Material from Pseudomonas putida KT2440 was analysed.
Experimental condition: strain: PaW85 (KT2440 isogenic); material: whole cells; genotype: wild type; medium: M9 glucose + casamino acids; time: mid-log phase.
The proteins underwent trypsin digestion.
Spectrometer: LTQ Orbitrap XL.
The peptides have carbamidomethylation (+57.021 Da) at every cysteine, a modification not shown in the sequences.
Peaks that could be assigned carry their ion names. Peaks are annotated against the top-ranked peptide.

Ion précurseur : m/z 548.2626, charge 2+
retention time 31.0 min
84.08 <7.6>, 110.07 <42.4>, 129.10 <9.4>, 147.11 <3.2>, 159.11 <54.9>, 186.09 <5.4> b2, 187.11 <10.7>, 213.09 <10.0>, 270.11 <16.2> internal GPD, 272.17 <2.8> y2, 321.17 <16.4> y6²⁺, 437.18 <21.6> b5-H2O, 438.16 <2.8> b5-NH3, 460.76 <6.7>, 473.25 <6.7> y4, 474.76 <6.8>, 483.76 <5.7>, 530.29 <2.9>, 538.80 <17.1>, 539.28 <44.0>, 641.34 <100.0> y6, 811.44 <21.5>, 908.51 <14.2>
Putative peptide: QGGPDPASNPR [probable, 90%]
Modifications: none | Calculated mass: 1094.5105 Da | Matched intensity: 40% | Taxon: Pseudomonas putida | Residues the ladder does not order: Q1-G2, G3-D5, P6-A7, S8-N9, P10-R11